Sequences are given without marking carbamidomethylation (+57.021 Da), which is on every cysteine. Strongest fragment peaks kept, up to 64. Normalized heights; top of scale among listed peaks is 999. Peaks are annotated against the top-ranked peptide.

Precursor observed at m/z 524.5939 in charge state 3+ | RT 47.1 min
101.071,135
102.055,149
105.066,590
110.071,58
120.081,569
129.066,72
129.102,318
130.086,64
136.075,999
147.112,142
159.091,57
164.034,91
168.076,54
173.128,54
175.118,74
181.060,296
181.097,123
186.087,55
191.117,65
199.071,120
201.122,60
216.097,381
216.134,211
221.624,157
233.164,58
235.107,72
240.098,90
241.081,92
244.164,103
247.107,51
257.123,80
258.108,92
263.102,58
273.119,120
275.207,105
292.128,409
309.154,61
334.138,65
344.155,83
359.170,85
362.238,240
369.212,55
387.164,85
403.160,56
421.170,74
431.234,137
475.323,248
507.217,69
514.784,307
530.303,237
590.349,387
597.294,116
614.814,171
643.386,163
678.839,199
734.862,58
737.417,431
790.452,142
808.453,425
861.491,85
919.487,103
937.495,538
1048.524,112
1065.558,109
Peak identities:
147.11  y(1)
275.21  y(2)
362.24  y(3)
475.32  y(4)
590.35  y(5)
737.42  y(6)
369.21  y(6)²⁺
808.45  y(7)
937.50  y(8)
1065.56  y(9)
614.81  y(10)²⁺
678.84  y(12)²⁺
216.10  b(2)
273.12  b(3)
344.16  b(4)
507.22  b(5)
129.10  y(1)-H2O
130.09  y(1)-NH3
919.49  y(8)-H2O
1048.52  y(9)-NH3
199.07  b(2)-NH3
129.07  GA internal
173.13  IS-CO internal
186.09  QG internal
201.12  IS internal
216.13  SK internal
235.11  AY internal
240.10  QE-H2O internal
257.12  QGA internal
258.11  QE internal
263.10  FD internal
292.13  YQ internal
334.14  AFD internal
403.16  YQE-H2O internal
421.17  YQE internal
101.07  imm(Q)
102.06  imm(E)
120.08  imm(F)
136.08  imm(Y)
Sequences that fit:
  SQGAYQEAFDISKK: high, 99%
Mods: none
Molecular formula: C69H106N18O24
Monoisotopic mass: 1570.7627 Da
Precursor error: -1.8 ppm
Matched intensity: 70%
Backbone bonds with an ion: 12 of 13
Order taken from the database: S1-Q2

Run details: The sample was sourced from Homo sapiens. The sample: material: bladder tissue; method: LC-MS/MS, Q Exactive HF. The technique used to fragment the peptides was HCD.